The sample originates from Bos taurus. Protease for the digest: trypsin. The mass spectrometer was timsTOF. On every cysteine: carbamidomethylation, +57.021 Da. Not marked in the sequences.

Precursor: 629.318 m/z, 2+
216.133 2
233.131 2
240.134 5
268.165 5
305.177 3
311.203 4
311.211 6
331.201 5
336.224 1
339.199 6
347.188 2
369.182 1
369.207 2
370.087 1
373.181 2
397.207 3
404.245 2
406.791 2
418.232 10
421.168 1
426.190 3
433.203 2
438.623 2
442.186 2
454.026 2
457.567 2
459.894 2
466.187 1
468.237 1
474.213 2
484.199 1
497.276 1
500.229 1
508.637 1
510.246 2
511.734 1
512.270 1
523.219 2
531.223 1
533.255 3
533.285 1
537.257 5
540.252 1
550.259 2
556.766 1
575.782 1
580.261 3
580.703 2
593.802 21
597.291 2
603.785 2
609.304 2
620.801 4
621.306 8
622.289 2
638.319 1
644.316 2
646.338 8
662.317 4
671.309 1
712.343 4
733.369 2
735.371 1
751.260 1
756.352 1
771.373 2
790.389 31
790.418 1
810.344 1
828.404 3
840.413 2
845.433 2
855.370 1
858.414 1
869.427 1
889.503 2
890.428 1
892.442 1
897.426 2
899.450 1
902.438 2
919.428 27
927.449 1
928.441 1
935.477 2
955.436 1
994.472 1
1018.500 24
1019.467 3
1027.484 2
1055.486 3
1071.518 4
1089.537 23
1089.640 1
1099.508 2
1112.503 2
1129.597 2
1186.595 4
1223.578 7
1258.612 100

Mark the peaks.
y_3+ +PSK 331.201, y_4+ +S 418.232, y_5+ +D 533.255, y_6+ +L 646.338, y_7+ +S 733.369, y_8+ +G 790.389, y_9+ +E 919.428, y_10+ +V 1018.500, y_11+ +A 1089.537, y_12+ +P 1186.595, y_12++ 593.802, b_3+ +APA 240.134, b_4+ +V 339.199, b_5+ +E 468.237, b_9+ 840.413, b_10+ +S 927.449, y_2-H2O+ 216.133, y_11-H2O+ 1071.518, precursor-NH3++ 620.801, int PAV 268.165, int PAVE 397.207

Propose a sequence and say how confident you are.
APAVEGSLDSPSK, probability 99%

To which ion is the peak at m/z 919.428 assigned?
m/z: 919.428 | Ion: y_9+ | Description: the last 9 residues (EGSLDSPSK), charge 1+

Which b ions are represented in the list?
b3, b4, b5, b9 and b10.

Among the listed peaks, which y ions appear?
y3, y4, y5, y6, y7, y8, y9, y10, y11 and y12.